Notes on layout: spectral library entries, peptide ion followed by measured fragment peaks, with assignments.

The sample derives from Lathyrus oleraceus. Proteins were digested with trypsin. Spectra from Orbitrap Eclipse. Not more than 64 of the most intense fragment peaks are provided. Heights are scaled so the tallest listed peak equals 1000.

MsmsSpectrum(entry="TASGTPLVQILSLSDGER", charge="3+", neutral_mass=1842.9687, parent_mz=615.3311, mz_values=[763.359, 876.446, 563.244, 361.184, 676.326, 145.097, 989.533, 709.395, 628.333, 610.318, 175.119, 173.092, 837.449, 400.185, 120.081, 855.462, 287.139, 1117.584, 181.496, 173.128, 438.274, 228.135, 183.150, 677.337, 476.213, 916.507, 710.388, 227.175, 1100.561, 1217.627, 211.145, 564.255, 199.180, 310.210, 136.076, 158.121, 129.103], intensity_values=[1000, 639, 396, 369, 295, 295, 255, 176, 172, 159, 152, 148, 142, 141, 130, 129, 120, 119, 111, 99, 93, 92, 92, 91, 90, 86, 85, 83, 82, 82, 79, 73, 66, 66, 65, 54, 53], assignment=["y7+", "y8+", "y5+", "y3+", "y6+", "a2+", "y9+", "b8-H2O+", "b7+", "b7-H2O+", "y1+", "b2+", "b9-H2O+", "b5-H2O+", "", "b9+", "y2-NH3+", "y10+", "", "", "int. PLVQ", "int. VQ", "int. PL-CO", "", "y4+", "", "", "int. IL", "y10-NH3+", "", "int. PL", "", "int. IL-CO", "", "", "", ""])
Certainty: very strong, 99%

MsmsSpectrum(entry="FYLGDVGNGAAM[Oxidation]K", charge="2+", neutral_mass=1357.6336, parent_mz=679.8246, mz_values=[283.145, 618.342, 136.075, 120.081, 935.427, 311.140, 664.309, 639.837, 871.431, 547.649, 984.513, 129.102, 1048.511, 181.522, 618.678, 175.119, 600.314, 927.011, 642.018, 585.995, 157.133, 180.102, 286.142, 763.375, 547.978, 365.187, 613.000, 918.007, 1098.541, 699.380, 721.367, 147.113, 130.086, 869.973, 215.139, 657.355, 878.403, 612.659, 1097.519, 230.145, 294.150, 481.273, 571.301, 814.402, 839.941, 169.133, 249.159, 327.878, 143.117, 244.094, 213.089, 173.128, 154.873, 136.066, 101.071, 109.318], intensity_values=[1000, 522, 485, 390, 319, 306, 273, 257, 257, 230, 221, 213, 201, 193, 175, 173, 159, 153, 146, 137, 115, 115, 111, 109, 108, 103, 96, 95, 94, 93, 89, 88, 87, 87, 79, 78, 77, 72, 68, 67, 64, 64, 63, 61, 58, 58, 53, 53, 50, 49, 47, 46, 45, 42, 38, 34], assignment=["a2+", "", "imm. Y", "imm. F", "y10+", "b2+", "y7+", "", "y10-CH4SO+", "", "y11-CH4SO+", "y1-H2O+", "y11+", "", "", "", "y7-CH4SO+", "", "", "", "", "", "int. LGD", "y8+", "", "y3+", "", "", "", "y8-CH4SO+", "", "y1+", "y1-NH3+", "", "", "", "y9+", "", "", "", "y2+", "", "", "y9-CH4SO+", "", "", "", "", "", "", "", "", "", "", "", ""])
Certainty: very strong, 99%